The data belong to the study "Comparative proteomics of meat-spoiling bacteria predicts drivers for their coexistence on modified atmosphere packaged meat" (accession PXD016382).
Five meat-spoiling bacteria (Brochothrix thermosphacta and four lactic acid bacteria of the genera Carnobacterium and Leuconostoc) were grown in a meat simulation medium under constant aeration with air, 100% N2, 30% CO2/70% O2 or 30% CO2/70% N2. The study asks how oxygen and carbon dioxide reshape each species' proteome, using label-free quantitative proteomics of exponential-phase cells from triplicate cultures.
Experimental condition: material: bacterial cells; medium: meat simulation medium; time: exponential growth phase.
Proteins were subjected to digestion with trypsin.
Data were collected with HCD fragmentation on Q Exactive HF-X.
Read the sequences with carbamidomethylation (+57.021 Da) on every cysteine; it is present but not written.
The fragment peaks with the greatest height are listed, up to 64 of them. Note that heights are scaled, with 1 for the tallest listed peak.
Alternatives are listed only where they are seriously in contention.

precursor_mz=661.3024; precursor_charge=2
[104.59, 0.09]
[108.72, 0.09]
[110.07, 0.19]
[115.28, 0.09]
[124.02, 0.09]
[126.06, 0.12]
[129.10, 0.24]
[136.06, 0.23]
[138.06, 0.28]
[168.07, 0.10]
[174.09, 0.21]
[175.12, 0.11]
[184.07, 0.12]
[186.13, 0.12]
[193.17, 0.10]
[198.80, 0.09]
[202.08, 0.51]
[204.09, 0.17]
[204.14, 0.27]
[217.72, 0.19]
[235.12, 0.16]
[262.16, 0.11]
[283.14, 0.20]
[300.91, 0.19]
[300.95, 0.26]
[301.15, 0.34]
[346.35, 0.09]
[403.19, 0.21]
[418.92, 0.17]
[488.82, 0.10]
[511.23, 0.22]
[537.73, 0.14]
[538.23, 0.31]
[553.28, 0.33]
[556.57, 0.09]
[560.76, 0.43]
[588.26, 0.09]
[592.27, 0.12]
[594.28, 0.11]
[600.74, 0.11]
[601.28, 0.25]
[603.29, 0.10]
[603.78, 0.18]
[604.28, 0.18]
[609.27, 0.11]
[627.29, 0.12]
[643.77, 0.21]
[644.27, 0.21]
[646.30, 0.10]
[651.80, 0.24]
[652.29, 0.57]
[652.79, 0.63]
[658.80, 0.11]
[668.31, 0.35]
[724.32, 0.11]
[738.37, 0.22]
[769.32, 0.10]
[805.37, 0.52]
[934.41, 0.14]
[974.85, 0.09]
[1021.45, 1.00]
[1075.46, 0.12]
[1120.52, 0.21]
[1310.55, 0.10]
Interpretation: NSVSEHDQYSR
Confidence: 99%
Modifications: none | Chemical formula: C53H80N18O22 | Precursor mass error: +15.7 ppm | Matched intensity: 51% | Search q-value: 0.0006 | Species: Carnobacterium divergens | Precursor neutral mass: 1320.590 Da | Termini: one end was not made by the enzyme
Explained peaks:
- 1021.45: y8
- 652.79: prec-NH3++
- 652.29: prec-H2O++
- 805.37: y6
- 202.08: b2
- 560.76: y9++
- 668.31: y5
- 301.15: b3
- 553.28: y4
- 511.23: y8++
- 1120.52: y9
- 174.09: a2
- 403.19: y6++
- 283.14: b3-H2O
- 110.07: imm(H)
- 604.28: y10++
- 934.41: y7
- 184.07: b2-H2O
- 262.16: y2
- 175.12: y1
- 769.32: b7